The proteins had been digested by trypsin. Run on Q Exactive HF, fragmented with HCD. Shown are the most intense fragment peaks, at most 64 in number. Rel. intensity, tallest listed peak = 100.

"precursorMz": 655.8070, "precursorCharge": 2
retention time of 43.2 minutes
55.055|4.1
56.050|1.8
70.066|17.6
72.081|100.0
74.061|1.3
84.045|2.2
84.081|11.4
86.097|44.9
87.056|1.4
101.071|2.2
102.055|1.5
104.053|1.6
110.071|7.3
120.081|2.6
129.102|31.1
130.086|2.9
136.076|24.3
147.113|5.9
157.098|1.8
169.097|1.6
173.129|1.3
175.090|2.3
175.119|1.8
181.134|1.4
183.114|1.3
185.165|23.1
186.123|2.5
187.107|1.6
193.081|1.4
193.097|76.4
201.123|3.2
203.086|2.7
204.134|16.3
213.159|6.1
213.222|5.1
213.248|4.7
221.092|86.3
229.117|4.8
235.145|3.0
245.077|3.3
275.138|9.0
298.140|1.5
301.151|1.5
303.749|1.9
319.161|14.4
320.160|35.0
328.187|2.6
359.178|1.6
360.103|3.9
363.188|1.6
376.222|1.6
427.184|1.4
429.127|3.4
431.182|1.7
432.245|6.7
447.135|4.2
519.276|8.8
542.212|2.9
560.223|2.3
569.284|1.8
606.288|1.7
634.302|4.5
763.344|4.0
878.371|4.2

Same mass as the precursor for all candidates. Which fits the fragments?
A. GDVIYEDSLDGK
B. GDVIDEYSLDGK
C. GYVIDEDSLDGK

C fits best. b and y ions matched in the spectrum: 7 for A, 5 for B and 10 for C.

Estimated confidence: confident, 99%
Fragment annotation: 147.113 y1 | 204.134 y2 | 319.161 y3 | 432.245 y4 | 519.276 y5 | 634.302 y6 | 763.344 y7 | 878.371 y8 | 221.092 b2 | 320.160 b3 | 129.102 y1-H2O | 130.086 y1-NH3 | 186.123 y2-H2O | 187.107 y2-NH3 | 301.151 y3-H2O | 431.182 y8-NH3 2+ | 193.097 a2 | 173.129 internal-SL-CO | 183.114 internal-SL-H2O | 185.165 internal-VI-CO | 201.123 internal-SL | 213.159 internal-VI | 229.117 internal-ID | 245.077 internal-DE | 328.187 internal-VID | 360.103 internal-DED | 376.222 internal-YVI | 447.135 internal-DEDS | 72.081 imm V | 84.045 imm E-H2O | 84.081 imm K-NH3 | 86.097 imm L/I | 102.055 imm E | 136.076 imm Y